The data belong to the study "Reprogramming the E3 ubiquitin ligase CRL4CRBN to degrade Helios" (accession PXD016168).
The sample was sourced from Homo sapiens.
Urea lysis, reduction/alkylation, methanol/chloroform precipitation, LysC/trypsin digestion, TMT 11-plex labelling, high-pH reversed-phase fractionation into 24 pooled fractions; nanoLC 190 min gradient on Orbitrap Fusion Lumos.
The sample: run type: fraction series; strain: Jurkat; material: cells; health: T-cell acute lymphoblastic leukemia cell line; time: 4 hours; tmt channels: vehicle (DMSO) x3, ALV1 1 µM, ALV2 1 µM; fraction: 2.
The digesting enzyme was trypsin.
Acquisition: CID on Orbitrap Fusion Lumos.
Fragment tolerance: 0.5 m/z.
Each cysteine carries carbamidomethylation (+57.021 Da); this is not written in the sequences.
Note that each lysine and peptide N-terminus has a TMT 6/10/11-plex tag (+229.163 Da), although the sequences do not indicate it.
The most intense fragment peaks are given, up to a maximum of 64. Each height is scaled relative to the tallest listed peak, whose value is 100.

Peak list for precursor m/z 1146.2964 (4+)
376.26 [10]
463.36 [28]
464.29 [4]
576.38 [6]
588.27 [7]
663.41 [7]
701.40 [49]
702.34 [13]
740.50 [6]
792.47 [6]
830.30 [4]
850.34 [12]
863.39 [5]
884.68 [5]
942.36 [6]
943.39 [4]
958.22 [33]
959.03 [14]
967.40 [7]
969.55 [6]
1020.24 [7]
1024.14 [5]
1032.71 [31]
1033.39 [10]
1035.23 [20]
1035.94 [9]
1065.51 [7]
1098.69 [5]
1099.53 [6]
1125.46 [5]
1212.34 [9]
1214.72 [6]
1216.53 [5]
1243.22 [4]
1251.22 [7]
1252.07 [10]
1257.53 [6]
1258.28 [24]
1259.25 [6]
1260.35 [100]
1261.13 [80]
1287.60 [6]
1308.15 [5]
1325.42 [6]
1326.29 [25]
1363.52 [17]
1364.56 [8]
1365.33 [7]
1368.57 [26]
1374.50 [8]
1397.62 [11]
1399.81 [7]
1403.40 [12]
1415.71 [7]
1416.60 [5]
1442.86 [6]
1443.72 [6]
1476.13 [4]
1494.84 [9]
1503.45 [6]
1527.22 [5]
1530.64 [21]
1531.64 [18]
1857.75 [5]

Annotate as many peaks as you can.
376.26	y1
463.36	y2
464.29	y2 isotope
576.38	y3
588.27	b3
663.41	y4
701.40	b4
702.34	b4 isotope
792.47	y5
863.39	y6
969.55	b7
1032.71	b17++
1035.23	y17++
1065.51	y8
1216.53	b9
1251.22	y21-H2O++
1257.53	b21++
1260.35	y21++
1287.60	b10
1397.62	b11-H2O
1415.71	b11
1416.60	b11 isotope
1442.86	y24++
1503.45	b25++
1530.64	b12
1531.64	b12 isotope

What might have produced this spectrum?
QTELPGNSCAQDPASFMPPQQPCSFPSQSLSDAESISK
Assignment confidence: very high
Lower-ranked matches: none in contention

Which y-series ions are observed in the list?
y1, y2, y3, y4, y5, y6, y8, y17, y21 and y24.